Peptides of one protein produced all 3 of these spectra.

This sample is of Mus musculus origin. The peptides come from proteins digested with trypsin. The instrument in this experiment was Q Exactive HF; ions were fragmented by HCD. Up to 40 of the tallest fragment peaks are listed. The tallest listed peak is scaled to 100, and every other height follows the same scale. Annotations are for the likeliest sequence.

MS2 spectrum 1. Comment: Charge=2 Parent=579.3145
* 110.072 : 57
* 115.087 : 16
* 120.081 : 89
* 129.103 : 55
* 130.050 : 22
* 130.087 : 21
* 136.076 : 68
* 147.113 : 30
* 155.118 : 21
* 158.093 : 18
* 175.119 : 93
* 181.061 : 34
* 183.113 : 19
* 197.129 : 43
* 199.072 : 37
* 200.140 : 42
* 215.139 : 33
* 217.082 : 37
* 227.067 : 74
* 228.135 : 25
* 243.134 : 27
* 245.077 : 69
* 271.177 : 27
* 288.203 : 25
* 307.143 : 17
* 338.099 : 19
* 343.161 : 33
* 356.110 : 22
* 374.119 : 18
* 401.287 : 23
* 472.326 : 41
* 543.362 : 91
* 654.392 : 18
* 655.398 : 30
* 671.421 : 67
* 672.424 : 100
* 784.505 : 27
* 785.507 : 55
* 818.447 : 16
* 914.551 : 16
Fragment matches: y1-NH3 at 158.093; y1 at 175.119; int(EL-CO) at 215.139; a2 at 217.082; b2-H2O at 227.067; int(EL) at 243.134; b2 at 245.077; y2-NH3 at 271.177; y2 at 288.203; b3-H2O at 356.110; b3 at 374.119; y3 at 401.287; y4 at 472.326; y5 at 543.362; y6-NH3 at 654.392; y6 at 671.421; y7 at 784.505
Best candidate: EDELQAALLR - 99%

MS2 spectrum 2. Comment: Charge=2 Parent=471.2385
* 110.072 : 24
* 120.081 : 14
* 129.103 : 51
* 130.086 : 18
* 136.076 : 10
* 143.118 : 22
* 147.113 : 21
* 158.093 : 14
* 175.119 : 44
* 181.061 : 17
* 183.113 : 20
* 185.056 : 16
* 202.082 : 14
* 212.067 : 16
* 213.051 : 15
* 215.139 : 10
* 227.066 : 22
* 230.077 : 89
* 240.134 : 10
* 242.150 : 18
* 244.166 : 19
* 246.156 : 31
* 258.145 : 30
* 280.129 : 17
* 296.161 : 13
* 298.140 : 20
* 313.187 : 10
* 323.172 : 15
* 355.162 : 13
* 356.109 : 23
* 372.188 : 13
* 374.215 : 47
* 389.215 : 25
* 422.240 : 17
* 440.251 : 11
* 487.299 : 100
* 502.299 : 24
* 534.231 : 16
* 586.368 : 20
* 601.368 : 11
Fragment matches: y1-NH3 at 158.093; y1 at 175.119; b2 at 227.066; y2 at 246.156; int(LQA) at 313.187; b3 at 356.109; y3 at 374.215; y4 at 487.299; y5 at 586.368
Best candidate: (-17.03)-QDEVLQAR - 99%

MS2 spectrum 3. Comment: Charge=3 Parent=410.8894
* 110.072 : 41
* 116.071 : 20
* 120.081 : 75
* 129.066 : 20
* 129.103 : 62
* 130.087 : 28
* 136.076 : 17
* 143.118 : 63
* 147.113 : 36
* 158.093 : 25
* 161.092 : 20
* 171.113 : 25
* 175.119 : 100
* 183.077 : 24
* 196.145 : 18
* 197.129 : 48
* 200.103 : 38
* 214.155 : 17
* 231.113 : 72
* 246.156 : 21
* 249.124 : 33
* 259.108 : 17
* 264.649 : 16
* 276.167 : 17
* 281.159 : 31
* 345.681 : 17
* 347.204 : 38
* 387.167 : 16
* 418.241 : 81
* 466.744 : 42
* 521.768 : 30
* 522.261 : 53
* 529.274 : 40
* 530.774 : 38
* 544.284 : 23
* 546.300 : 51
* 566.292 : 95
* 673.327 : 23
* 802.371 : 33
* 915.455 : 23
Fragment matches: a2 at 143.118; y1-NH3 at 158.093; b2 at 171.113; y1 at 175.119; int(AQ) at 200.103; y2 at 276.167; y4 2+ at 281.159; y5 2+ at 345.681; y7 2+ at 466.744; y8-H2O 2+ at 521.768; y8-NH3 2+ at 522.261; y8 2+ at 530.774; y4-NH3 at 544.284; y9 2+ at 566.292; y5-NH3 at 673.327; y6-NH3 at 802.371; y7-NH3 at 915.455
Best candidate: VAQLEEERTR - 99%

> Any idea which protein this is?
Myosin-14 (Myh14, Q6URW6).